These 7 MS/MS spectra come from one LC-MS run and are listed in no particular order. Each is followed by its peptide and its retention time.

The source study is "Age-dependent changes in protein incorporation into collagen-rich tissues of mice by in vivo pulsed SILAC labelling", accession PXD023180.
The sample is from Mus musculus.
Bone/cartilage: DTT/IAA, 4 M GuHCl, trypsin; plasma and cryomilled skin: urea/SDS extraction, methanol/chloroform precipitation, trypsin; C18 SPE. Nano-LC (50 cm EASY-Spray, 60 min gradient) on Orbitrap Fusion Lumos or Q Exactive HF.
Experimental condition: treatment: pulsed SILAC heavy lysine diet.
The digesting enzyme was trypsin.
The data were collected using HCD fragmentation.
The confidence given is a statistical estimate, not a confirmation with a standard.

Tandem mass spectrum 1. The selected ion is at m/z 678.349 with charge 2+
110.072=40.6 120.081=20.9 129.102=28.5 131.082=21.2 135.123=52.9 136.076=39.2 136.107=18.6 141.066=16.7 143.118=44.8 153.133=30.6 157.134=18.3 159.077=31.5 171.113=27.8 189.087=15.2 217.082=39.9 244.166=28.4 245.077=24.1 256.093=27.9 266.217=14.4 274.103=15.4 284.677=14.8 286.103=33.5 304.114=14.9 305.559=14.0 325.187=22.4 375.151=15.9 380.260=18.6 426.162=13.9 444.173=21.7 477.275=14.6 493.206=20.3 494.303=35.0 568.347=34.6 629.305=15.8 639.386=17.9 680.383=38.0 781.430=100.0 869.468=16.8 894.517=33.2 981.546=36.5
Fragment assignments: a2 131.082; y1-H2O 135.123; y1-NH3 136.107; b2-H2O 141.066; y1 153.133; b2 159.077; int TS 189.087; int DT 217.082; b3-H2O 256.093; y2 266.217; b3 274.103; int SDT-H2O 286.103; int SDT 304.114; b4 375.151; y3 380.260; b5-H2O 444.173; y4-NH3 477.275; y4 494.303; y5 680.383; y6 781.430; y7 894.517; y8 981.546
Likeliest peptide: ASDTSITWNNLK[Label:13C(6)] (confident)
Retention time: 42.0 min

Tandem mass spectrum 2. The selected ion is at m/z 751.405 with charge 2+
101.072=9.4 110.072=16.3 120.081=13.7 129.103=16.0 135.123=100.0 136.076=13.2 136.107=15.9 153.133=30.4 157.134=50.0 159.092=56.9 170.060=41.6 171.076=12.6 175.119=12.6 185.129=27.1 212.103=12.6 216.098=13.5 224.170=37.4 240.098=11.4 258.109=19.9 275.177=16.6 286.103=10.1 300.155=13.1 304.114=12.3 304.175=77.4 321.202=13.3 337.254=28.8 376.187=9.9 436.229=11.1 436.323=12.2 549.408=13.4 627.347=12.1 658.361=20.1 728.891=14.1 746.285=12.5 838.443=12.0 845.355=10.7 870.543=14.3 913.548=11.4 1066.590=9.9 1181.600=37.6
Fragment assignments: y1-H2O 135.123; y1-NH3 136.107; y1 153.133; int LA-CO 157.134; Imm-W 159.092; int LA 185.129; y2 224.170; int ADL 300.155; b2-NH3 304.175; b2 321.202; y3 337.254; b3 436.229; y4 436.323; y5 549.408; y12²⁺ 658.361; y11 1181.600
Likeliest peptide: WK[Label:13C(6)]DSDEADLVLAK[Label:13C(6)] (confident)
Retention time: 40.3 min

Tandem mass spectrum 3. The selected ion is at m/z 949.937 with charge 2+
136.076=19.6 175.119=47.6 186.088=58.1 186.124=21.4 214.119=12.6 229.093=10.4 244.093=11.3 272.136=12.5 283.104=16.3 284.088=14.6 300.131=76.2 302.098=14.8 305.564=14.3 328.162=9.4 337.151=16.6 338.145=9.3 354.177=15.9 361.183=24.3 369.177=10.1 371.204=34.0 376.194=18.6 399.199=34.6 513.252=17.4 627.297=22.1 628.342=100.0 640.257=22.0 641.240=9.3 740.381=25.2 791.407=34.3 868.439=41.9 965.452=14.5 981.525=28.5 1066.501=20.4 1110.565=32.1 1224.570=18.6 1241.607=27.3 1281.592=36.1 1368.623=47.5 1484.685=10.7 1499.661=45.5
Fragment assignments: y1 175.119; y2-NH3 272.136; b3-H2O 284.088; b3 302.098; y3 376.194; y4 513.252; y5 627.297; b6-H2O 640.257; b6-NH3 641.240; y6 740.381; y7 868.439; y8 981.525; y9 1110.565; y10-NH3 1224.570; y10 1241.607; b12-H2O 1368.623; y12 1484.685
Likeliest peptide: EGDLNEMEIQLNHSNR (confident)
Retention time: 40.4 min

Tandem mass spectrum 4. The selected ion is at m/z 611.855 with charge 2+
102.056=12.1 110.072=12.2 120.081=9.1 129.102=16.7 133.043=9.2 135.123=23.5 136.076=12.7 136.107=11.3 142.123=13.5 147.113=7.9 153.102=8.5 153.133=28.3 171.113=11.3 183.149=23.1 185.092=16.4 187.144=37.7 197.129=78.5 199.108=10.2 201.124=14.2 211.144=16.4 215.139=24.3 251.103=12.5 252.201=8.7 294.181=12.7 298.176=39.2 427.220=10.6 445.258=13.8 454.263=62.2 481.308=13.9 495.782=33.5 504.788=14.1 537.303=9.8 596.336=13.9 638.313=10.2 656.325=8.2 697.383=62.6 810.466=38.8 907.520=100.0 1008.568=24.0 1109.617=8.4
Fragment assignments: y1-H2O 135.123; y1-NH3 136.107; y1 153.133; int TP-CO 171.113; int PL-CO 183.149; a2 187.144; b2-H2O 197.129; int TP 199.108; int TV 201.124; int PL 211.144; b2 215.139; y2 252.201; b3-H2O 298.176; int PLTD 427.220; y8-H2O²⁺ 445.258; y8²⁺ 454.263; y4 481.308; y9-H2O²⁺ 495.782; y9²⁺ 504.788; y5 596.336; int PLTDQT 656.325; y6 697.383; y7 810.466; y8 907.520; y9 1008.568; y10 1109.617
Likeliest peptide: ITTPLTDQTVK[Label:13C(6)] (confident)
Retention time: 37.0 min

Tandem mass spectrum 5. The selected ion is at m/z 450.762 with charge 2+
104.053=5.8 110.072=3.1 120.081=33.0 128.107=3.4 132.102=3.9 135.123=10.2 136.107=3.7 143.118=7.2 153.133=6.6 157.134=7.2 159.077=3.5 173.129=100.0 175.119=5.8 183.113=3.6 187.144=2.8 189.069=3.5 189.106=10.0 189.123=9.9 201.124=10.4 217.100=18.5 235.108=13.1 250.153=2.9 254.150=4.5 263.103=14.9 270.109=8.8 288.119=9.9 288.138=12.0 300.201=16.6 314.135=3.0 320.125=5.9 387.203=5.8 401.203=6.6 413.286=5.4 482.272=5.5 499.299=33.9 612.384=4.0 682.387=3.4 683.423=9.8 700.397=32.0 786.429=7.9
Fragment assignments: Imm-F 120.081; y1-H2O 135.123; y1-NH3 136.107; y1 153.133; int GT 159.077; a2 173.129; b2-H2O 183.113; b2 201.124; int GTE-H2O 270.109; int GTE 288.119; y2 300.201; int LGTE 401.203; y3 413.286; y6-H2O 682.387; y6 700.397
Likeliest peptide: SLGTELFK[Label:13C(6)] (confident)
Retention time: 43.1 min

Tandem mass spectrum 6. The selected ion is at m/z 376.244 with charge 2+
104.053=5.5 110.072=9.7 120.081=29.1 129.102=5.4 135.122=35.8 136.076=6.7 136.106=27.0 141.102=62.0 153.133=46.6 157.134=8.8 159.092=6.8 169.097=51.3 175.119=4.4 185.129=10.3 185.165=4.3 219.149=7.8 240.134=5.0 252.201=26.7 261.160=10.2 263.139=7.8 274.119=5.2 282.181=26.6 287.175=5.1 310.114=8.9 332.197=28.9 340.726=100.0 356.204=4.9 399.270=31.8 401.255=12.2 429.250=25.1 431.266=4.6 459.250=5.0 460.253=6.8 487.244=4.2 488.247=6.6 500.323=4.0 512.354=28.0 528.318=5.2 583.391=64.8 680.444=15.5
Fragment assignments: Imm-F 120.081; y1-H2O 135.122; y1-NH3 136.106; a2 141.102; y1 153.133; int AI-CO 157.134; b2 169.097; int AI 185.129; b3 240.134; y2 252.201; int IF 261.160; int PAI 282.181; int AIF 332.197; y6²⁺ 340.726; y3 399.270; int PAIF 429.250; int AIFV 431.266; y4 512.354; int PAIFV 528.318; y5 583.391; y6 680.444
Likeliest peptide: APAIFVK[Label:13C(6)] (confident)
Retention time: 35.5 min

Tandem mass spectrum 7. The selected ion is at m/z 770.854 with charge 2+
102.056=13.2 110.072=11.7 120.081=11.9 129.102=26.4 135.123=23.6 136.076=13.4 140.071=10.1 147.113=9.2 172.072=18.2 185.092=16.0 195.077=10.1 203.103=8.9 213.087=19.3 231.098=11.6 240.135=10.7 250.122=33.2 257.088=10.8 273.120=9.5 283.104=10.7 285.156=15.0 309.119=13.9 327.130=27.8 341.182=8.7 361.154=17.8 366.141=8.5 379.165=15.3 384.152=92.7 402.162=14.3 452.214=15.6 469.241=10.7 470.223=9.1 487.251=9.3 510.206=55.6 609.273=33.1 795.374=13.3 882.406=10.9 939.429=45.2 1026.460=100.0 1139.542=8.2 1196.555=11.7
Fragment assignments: a1 102.056; y1-H2O 129.102; y1 147.113; int NG 172.072; a2 203.103; b2-H2O 213.087; b2 231.098; y2 250.122; int TNG 273.120; int NGL 285.156; b3-H2O 327.130; y3-H2O 361.154; y3 379.165; b4-H2O 384.152; b4 402.162; y4 510.206; y5 609.273; y7 795.374; y8 882.406; y9 939.429; y10 1026.460; y11 1139.542; y12 1196.555
Likeliest peptide: ETNGLSGSSVVMECK (confident)
Retention time: 40.3 min